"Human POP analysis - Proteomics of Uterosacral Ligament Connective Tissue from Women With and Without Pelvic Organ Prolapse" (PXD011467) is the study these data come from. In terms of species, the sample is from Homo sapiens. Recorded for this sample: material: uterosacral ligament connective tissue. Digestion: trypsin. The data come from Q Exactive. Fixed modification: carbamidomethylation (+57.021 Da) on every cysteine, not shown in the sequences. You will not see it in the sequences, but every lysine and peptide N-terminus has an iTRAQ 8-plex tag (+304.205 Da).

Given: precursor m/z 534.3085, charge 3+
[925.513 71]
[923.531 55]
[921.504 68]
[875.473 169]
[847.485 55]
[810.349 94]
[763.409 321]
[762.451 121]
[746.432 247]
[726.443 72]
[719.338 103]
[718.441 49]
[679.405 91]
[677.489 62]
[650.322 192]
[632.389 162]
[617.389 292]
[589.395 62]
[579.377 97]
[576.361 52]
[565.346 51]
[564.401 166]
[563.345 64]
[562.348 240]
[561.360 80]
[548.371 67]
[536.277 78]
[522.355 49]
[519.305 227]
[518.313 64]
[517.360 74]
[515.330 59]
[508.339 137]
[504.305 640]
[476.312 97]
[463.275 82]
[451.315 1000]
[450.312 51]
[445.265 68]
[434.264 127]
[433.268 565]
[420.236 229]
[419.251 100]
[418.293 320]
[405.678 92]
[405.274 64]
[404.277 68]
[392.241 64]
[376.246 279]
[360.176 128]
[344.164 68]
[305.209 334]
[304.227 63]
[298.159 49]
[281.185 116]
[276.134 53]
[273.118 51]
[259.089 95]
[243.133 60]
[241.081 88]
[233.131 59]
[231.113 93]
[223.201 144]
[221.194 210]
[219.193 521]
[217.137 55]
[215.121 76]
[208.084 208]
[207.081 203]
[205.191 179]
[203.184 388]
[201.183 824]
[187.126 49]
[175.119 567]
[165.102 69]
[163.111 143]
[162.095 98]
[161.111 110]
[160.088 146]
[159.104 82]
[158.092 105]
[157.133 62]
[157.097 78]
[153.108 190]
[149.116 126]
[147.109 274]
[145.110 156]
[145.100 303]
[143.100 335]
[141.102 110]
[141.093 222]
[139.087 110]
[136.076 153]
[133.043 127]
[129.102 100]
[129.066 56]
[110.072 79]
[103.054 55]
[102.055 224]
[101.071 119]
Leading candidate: QALEEFQK [confident]
Mods: only the fixed ones
Molecular formula: C58[13C]14H117N17[15N]2O21
Calculated monoisotopic mass: 1599.9082 Da
Error: -2.8 ppm
Explained intensity: 27%
Protein match: Complement component C8 beta chain (C8B, P07358)
Location: 491-498
Species: Homo sapiens
Residues whose order the peaks leave open: none
Fragment annotation: 451.315 (y1) | 504.305 (b2) | 433.268 (b1) | 305.209 (intact tag) | 617.389 (b3) | 746.432 (b4) | 562.348 (y2-17) | 102.055 (imm(E)) | 875.473 (b5) | 101.071 (imm(Q)) | 579.377 (y2) | 476.312 (a2) | 561.360 (y2-18) | 726.443 (y3) | 405.274 (a1) | 589.395 (a3) | 718.441 (a4)